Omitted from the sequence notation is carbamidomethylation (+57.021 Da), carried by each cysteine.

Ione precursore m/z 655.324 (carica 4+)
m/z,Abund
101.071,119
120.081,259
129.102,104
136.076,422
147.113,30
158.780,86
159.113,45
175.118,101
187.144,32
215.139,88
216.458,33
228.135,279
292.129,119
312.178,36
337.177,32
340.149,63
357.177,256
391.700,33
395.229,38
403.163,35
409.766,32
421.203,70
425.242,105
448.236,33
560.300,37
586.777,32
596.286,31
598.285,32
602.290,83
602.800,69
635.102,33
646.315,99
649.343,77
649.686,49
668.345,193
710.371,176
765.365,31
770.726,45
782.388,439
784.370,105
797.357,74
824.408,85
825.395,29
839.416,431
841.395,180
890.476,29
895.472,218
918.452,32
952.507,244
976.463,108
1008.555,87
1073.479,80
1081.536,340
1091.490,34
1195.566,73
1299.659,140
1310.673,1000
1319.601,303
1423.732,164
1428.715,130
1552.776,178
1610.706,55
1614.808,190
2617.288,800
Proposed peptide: CERPLQGYSVEYQLLNGGELHR
Match confidence: 0.99
Modifications: only the fixed ones
Formula: C113H176N34O36S
Calculated mass: 2617.2707 Da
Matched intensity: 39%
Backbone bonds with an ion: 12 of 21
Protein: Integrin beta-4 (ITGB4, P16144)
Species: Homo sapiens
Annotated peaks: y1+ at 175.118; y2+ at 312.178; y6+ at 668.345; y7+ at 782.388; y7++ at 391.700; y8+ at 895.472; y8++ at 448.236; y9+ at 1008.555; y11+ at 1299.659; y12+ at 1428.715; y14+ at 1614.808; b6+ at 784.370; b7+ at 841.395; b7++ at 421.203; b9+ at 1091.490; b11+ at 1319.601; b13+ at 1610.706; y7-NH3+ at 765.365; y10-NH3++ at 560.300; b9-H2O+ at 1073.479; b10-H2O++ at 586.777; b13-NH3++ at 797.357; int GGEL at 357.177; int PLQGYS at 646.315; Imm-Q at 101.071; Imm-Y at 136.076

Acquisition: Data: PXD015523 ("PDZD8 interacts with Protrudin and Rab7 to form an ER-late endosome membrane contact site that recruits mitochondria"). Sample: Homo sapiens. Experimental condition: strain: HCT116; material: cells; treatment: DSP crosslinking; extract: immunoprecipitation, on-bead tryptic digest. The proteins had been digested by trypsin. Spectrometer: Q Exactive Plus. Note that fragments of known charge are reported as if singly charged.